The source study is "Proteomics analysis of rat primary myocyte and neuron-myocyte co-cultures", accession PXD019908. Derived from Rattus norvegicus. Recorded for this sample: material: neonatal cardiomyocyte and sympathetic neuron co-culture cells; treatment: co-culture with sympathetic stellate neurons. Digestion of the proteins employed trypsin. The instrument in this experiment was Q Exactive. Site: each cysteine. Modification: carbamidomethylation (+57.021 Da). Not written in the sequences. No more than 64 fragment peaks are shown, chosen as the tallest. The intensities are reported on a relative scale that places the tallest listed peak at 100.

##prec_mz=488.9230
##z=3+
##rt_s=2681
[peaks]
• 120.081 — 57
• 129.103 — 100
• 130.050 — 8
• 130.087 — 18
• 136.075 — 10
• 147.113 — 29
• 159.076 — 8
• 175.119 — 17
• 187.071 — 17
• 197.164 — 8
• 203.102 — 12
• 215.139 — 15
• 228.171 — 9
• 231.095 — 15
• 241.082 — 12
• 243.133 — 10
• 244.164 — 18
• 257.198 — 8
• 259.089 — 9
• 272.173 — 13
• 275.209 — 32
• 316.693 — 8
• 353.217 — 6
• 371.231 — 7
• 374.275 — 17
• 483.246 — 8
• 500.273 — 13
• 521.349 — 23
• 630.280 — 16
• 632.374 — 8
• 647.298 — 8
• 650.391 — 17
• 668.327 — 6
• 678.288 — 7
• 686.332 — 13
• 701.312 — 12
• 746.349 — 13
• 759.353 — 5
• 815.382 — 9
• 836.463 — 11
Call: KLEEEGEEFVKK (very high)
Modifications: none
Formula: C65H105N15O23
Precursor error: -2.5 ppm
Measured neutral mass: 1463.747 Da
Assignments: 147.113 y1 | 275.209 y2 | 374.275 y3 | 521.349 y4 | 650.391 y5 | 836.463 y7 | 371.231 b3 | 500.273 b4 | 686.332 b6 | 815.382 b7 | 129.103 y1-H2O | 130.087 y1-NH3 | 257.198 y2-H2O | 632.374 y5-H2O | 316.693 y5-H2O²⁺ | 353.217 b3-H2O | 668.327 b6-H2O | 159.076 internal EG-CO | 187.071 internal EG | 215.139 internal LE-CO | 228.171 internal VK | 243.133 internal LE | 120.081 imm F